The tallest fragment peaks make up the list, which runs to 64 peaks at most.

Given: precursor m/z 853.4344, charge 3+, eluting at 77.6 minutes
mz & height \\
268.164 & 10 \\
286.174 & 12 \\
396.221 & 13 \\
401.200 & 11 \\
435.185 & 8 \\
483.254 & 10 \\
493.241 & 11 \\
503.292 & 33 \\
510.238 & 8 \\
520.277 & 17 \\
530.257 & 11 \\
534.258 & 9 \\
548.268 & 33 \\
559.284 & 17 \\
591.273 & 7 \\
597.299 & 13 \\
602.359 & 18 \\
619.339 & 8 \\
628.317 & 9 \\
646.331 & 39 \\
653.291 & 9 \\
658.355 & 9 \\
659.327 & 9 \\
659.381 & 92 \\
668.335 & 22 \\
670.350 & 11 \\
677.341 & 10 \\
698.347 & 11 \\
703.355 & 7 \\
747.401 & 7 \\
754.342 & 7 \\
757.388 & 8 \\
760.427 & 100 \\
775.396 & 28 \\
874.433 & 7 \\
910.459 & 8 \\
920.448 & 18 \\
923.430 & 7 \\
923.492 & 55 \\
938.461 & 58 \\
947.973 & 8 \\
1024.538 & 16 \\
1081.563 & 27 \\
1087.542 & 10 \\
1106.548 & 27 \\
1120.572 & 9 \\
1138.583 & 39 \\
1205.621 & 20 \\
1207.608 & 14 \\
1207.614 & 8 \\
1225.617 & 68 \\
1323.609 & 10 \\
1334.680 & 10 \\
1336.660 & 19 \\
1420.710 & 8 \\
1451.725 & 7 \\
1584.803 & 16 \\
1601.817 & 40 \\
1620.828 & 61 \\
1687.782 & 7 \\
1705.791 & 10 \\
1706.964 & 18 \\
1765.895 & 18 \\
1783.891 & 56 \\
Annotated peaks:
  760.43 y7
  659.38 y6
  1225.62 y12
  1620.83 y16
  938.46 b8
  1783.89 y17
  923.49 y8
  1138.58 y11
  503.29 y4
  548.27 b5
  775.40 b7
  1106.55 b10
  1081.56 y10
  668.34 y13-H2O++
  1205.62 b11
  602.36 y5
  1765.90 y17-H2O
  920.45 b8-H2O
  520.28 a5
  1024.54 y9
  1207.61 y12-H2O
  396.22 internal PAVQ
  286.17 b3
  530.26 b5-H2O
  401.20 b4
  677.34 y13++
  483.25 internal PAVQS
  268.16 b3-H2O
  1120.57 y11-H2O
  757.39 b7-H2O
  1420.71 b13
  910.46 a8
  947.97 y18-NH3++
  747.40 a7
Assignment: ALTDFVQYPAVQSGGTYTGVSQLR, 0.99
Chemical formula: C114H176N30O37
Error: +0.0 ppm
Explained intensity: 72%
Cleavages seen: 16 of 23

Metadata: Proteins were cut into peptides with trypsin. Acquisition instrument: timsTOF Pro.